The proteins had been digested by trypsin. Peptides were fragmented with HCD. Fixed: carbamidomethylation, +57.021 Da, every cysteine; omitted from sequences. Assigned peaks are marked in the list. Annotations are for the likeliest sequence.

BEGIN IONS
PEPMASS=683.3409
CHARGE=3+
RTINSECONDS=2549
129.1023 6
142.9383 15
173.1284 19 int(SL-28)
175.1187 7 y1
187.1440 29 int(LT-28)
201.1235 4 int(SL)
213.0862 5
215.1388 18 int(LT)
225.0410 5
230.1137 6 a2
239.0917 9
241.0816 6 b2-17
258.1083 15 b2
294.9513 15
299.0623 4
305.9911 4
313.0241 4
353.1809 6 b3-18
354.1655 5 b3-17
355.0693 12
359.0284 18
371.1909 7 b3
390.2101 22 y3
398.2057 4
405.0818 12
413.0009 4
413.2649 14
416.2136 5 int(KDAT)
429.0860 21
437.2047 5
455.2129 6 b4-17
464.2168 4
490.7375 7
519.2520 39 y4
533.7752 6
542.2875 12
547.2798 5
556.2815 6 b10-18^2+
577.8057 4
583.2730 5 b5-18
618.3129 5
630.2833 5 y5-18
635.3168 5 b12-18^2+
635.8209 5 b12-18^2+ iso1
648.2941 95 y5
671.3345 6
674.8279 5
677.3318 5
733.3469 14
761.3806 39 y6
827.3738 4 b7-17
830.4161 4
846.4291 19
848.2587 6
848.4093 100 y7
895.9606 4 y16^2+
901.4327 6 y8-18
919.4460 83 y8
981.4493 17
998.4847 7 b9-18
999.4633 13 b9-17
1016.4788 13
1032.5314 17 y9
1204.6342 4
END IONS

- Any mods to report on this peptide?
  None to report.

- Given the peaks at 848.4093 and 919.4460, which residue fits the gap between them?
  The spacing comes out at 71.0367. That corresponds to alanine (A), residue mass 71.0371.

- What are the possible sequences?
  QELTEKDATIASLEETNR (confident)